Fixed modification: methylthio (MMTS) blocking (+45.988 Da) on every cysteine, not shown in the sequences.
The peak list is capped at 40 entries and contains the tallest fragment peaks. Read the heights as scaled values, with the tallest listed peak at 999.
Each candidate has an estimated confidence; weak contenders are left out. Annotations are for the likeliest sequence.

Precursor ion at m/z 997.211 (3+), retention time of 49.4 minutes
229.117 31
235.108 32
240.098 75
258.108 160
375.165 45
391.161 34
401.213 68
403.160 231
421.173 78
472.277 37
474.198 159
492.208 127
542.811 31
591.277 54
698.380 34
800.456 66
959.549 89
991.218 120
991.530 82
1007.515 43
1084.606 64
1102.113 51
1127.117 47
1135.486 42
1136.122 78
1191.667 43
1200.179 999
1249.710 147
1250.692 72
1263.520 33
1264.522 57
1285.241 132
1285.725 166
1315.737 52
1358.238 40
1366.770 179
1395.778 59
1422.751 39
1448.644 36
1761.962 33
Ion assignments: internal-VE = 229.117; internal-YA = 235.108; b2-H2O = 240.098; b2 = 258.108; b3-H2O = 403.160; b3 = 421.173; y4 = 472.277; b4-H2O = 474.198; b4 = 492.208; y9^2 = 542.811; b5 = 591.277; y12^2 = 698.380; y17^2 = 959.549; parent-H2O^3 = 991.218; parent-NH3^3 = 991.530; y9 = 1084.606; y20^2 = 1102.113; y22-NH3^2 = 1191.667; y22^2 = 1200.179; y23^2 = 1249.710; y24^2 = 1285.241; y25-NH3^2 = 1358.238; y25^2 = 1366.770; y12 = 1395.778
Best candidate: EQYAVPVAVDRPVAVPVDRPVPYPVEK
Estimated probability: 0.90
Modifications: none; Chemical formula: C138H217N35O39; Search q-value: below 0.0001; Protein match: Skin secretory protein xP2-like (LOC108252384, A0A1S4EBM6); Protein positions: 156-182; Organism: Diaphorina citri

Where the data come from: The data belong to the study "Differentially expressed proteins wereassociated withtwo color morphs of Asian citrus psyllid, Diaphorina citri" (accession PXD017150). The sample derives from Diaphorina citri. Digestion of the proteins employed trypsin. The spectra were recorded on Q Exactive.